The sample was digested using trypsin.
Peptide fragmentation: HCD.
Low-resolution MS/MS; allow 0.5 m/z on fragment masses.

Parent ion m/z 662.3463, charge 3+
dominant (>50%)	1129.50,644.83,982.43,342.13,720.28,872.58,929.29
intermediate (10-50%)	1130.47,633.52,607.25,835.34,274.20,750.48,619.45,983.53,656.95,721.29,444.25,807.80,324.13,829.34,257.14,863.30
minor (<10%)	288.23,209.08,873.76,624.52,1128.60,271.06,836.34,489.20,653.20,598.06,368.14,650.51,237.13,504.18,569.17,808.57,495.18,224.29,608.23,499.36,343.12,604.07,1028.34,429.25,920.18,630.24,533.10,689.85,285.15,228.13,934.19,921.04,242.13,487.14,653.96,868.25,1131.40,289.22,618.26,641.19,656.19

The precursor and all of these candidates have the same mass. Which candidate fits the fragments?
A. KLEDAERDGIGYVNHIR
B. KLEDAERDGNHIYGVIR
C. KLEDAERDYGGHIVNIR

The peptide is KLEDAERDGNHIYGVIR (B). The counts of b and y ions that match are 9 for A, 15 for B and 10 for C.

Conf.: confident
Explained peaks: 242.13 b2, 271.06 y2-NH3, 288.23 y2, 429.25 y7²⁺, 444.25 y4, 607.25 y5, 608.23 y5 M+1, 624.52 b11-H2O²⁺, 633.52 b11²⁺, 650.51 y11²⁺, 689.85 b12²⁺, 720.28 y6, 721.29 y6 M+1, 750.48 y13²⁺, 807.80 y14²⁺, 872.58 y15²⁺, 929.29 y16²⁺, 1028.34 y9, 1128.60 b10